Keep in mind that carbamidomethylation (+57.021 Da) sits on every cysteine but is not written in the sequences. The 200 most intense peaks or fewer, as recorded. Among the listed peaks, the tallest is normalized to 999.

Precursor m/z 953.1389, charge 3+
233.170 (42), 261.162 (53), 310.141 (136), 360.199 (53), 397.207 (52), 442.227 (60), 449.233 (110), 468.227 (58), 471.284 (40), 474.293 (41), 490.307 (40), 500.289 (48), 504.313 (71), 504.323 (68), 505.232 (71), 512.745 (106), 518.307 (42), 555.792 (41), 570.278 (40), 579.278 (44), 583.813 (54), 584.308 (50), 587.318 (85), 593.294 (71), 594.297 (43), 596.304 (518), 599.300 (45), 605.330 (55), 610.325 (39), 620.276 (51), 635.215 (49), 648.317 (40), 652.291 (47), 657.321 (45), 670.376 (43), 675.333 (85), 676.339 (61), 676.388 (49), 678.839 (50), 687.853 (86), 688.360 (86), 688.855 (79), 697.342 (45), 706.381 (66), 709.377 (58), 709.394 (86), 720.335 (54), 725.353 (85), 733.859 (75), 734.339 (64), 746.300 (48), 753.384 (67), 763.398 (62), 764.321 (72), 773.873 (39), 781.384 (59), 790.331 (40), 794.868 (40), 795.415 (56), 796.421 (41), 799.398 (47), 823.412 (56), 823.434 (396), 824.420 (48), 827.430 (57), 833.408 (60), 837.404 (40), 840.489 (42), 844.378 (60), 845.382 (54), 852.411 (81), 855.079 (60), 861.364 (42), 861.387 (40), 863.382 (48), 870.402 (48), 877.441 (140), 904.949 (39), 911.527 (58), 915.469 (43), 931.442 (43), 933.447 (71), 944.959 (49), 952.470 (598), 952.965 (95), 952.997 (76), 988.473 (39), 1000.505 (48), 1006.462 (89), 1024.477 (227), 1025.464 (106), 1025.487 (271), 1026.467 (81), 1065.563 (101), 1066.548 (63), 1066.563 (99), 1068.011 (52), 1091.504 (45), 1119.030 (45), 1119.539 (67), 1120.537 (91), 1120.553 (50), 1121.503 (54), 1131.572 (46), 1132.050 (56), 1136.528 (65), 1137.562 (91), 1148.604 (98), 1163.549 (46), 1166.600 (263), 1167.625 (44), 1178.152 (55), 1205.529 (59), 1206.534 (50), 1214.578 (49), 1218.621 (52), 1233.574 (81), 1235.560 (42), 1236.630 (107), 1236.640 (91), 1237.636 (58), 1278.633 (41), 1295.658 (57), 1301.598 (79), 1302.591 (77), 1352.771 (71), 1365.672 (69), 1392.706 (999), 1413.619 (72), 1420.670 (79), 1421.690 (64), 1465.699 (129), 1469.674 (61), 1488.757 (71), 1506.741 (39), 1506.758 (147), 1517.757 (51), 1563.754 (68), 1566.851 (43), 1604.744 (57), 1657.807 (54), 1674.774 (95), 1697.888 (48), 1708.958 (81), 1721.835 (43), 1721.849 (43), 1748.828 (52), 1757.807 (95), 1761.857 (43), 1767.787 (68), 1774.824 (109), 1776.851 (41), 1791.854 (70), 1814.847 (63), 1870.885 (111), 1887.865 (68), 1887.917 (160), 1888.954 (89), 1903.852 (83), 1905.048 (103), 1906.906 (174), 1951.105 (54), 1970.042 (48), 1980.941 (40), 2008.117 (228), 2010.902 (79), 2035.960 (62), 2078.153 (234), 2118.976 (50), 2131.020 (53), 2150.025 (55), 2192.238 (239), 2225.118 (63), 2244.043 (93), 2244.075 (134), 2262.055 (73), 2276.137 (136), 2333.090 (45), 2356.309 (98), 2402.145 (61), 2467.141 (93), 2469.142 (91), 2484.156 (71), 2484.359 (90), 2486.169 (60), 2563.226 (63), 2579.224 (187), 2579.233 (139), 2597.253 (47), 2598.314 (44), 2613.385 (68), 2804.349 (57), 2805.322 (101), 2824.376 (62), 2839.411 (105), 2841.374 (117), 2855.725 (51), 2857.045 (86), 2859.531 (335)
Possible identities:
1. LFLGSSTGNM[Oxidation]LVDNPETLENIFSNTK (0.99)
PTMs: oxidation on M10 | Formula: C124H197N31O44S | Precursor error: +3.4 ppm | Matched intensity: 38% | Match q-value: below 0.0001 | Precursor neutral mass: 2856.395 Da | Stretches of unproven order: L1-F2, G4-S5, L18-E19, S23-K26
Matched peaks: 261.162 [b2] | 442.227 [internal LVDN] | 449.233 [y4] | 468.227 [y8-NH3++] | 490.307 [a5] | 500.289 [b5-H2O] | 518.307 [b5] | 570.278 [internal PETLE] | 579.278 [y5-NH3] | 583.813 [y10++] | 587.318 [b6-H2O] | 596.304 [y5] | 605.330 [b6] | 648.317 [y11++] | 687.853 [y12-H2O++] | 688.360 [b7-H2O] | 706.381 [b7] | 709.394 [y6] | 763.398 [b8] | 823.434 [y7] | 852.411 [y15-NH3++] | 877.441 [b9] | 1006.462 [b10-H2O] | 1024.477 [b10] | 1025.487 [b10 M+1] | 1065.563 [y9] | 1066.563 [y9 M+1] | 1068.011 [y19-NH3++] | 1119.539 [b11-H2O] | 1120.537 [b11-NH3] | 1137.562 [b11] | 1148.604 [y10-H2O] | 1166.600 [y10] | 1218.621 [b12-H2O] | 1233.574 [y23-H2O++] | 1236.630 [b12] | 1237.636 [b12 M+1] | 1278.633 [y11-NH3] | 1295.658 [y11] | 1392.706 [y12] | 1465.699 [b14] | 1488.757 [y13-H2O] | 1506.758 [y13] | 1604.744 [y14-NH3] | 1674.774 [b16-NH3] | 1774.824 [b17-H2O] | 1887.917 [b18-H2O] | 1980.941 [y17] | 2131.020 [b20-H2O] | 2244.075 [b21-H2O] | 2262.055 [b21] | 2467.141 [y23-NH3] | 2484.156 [y23] | 2579.233 [y24-H2O] | 2597.253 [y24]

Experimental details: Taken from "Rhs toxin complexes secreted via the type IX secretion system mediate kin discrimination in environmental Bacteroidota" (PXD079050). The sample was sourced from Chryseobacterium nematophagum. Sample details: material: culture supernatant (secreted proteins); time: overnight culture; extract: TCA precipitation. Proteolytic enzyme: trypsin. These spectra were measured on timsTOF HT.